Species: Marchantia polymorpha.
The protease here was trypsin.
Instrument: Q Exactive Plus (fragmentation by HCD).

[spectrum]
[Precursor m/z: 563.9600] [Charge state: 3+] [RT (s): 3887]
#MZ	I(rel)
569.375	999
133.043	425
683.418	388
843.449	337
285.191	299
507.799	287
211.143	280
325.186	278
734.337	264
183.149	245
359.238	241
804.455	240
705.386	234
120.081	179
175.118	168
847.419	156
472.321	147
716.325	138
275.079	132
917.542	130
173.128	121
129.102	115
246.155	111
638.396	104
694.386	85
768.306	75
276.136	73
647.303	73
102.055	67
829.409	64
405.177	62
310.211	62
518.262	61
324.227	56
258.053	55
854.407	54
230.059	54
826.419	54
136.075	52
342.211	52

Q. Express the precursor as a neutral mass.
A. Using (m/z − 1.00728) × 3, the mass is 1688.858 Da.

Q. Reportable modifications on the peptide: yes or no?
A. Yes, list oxidation on M1 and carbamidomethylation on C8.

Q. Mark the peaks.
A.
imm E	102.06
imm C(cam)	133.04
y1	175.12
internal PI-CO	183.15
internal PI	211.14
y2	246.16
internal C(+57.02)N	275.08
b2	276.14
y5^2	285.19
internal PII	324.23
internal NPI	325.19
y6^2	342.21
y3	359.24
b3	405.18
y4	472.32
b4	518.26
y5	569.38
b5	647.30
y6	683.42
b6-H2O	716.33
b6	734.34
y7-NH3	826.42
b7-H2O	829.41
y7	843.45
b7	847.42

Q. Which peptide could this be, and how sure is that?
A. M(+15.99)KELESIC(+57.02)NPIIAR (prob. 0.99)

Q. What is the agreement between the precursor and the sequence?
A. The m/z calculates to 563.9603, so the error is -0.5 ppm.

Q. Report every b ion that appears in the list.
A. b2, b3, b4, b5, b6 and b7.

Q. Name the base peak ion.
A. The identity of the m/z 569.375 peak is y5: the last 5 residues (PIIAR), charge 1+.